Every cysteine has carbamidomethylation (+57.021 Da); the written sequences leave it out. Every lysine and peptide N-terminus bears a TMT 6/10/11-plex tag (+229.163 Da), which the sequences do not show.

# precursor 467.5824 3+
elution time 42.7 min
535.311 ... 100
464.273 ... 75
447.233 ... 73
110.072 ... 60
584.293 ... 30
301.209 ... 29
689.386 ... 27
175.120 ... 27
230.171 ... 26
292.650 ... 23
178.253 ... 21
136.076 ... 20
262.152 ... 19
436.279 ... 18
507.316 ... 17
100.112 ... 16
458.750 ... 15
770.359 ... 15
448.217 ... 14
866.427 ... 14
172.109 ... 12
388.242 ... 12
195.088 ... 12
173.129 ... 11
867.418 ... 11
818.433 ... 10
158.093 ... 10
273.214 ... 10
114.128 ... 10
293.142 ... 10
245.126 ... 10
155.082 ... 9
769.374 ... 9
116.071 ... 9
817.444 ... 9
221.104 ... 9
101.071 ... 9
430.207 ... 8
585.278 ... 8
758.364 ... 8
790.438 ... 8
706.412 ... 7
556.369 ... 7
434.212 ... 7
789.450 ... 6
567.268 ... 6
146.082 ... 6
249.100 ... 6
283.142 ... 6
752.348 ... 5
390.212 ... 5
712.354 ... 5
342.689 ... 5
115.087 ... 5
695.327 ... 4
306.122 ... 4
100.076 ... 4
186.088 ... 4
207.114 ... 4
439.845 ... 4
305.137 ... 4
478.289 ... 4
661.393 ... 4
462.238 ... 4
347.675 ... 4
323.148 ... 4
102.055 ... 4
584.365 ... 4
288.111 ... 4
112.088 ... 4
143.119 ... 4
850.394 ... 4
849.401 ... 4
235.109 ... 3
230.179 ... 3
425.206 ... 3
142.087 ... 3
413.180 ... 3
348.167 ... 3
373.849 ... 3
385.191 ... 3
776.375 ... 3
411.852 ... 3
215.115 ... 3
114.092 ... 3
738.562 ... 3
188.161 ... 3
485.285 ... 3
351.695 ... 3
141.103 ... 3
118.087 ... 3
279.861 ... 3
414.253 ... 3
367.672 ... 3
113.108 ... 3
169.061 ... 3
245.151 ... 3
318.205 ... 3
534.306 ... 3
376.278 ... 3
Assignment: AYAPGQHGQSR
Reliability: 0.99
Monoisotopic mass: 1399.7160 Da
Precursor mass error: +6.7 ppm
Bond coverage: 10 of 10
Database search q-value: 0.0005
Protein: Small ribosomal subunit protein uS4 (rpsD, B8G1Z3)
Protein positions: 37-47
Species: Desulfitobacterium hafniense
Identified fragments: immonium Q at 101.071, immonium H at 110.072, immonium R-NH3 at 112.088, immonium Y at 136.076, int(PG) at 155.082, y1-NH3 at 158.093, y1 at 175.120, int(GQ) at 186.088, int(HG) at 195.088, int(YA-CO) at 207.114, y4-H2O++ at 215.115, intact tag at 230.171, int(YA) at 235.109, y2-NH3 at 245.126, y2 at 262.152, a1 at 273.214, int(PGQ) at 283.142, y5++ at 292.650, b1 at 301.209, int(GQH) at 323.148, y6-H2O++ at 347.675, y6-NH3++ at 348.167, y7++ at 385.191, y3 at 390.212, y8-NH3++ at 425.206, y4-NH3 at 430.207, a2 at 436.279, y4 at 447.233, b2 at 464.273, a3 at 507.316, b3 at 535.311, y5-NH3 at 567.268, y5 at 584.293, a5 at 661.393, b5 at 689.386, y6-NH3 at 695.327, y6 at 712.354, y7-NH3 at 752.348, y7 at 769.374, a6 at 789.450, b6 at 817.444, y8-NH3 at 849.401, y8 at 866.427

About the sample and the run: The sample was obtained from Desulfitobacterium hafniense DCB-2. Sample conditions: strain: DCB-2; material: cells; extract: OFF-Gel peptide fraction; fraction: 12. Enzyme: trypsin. Instrument: Orbitrap Fusion Lumos (fragmentation by HCD).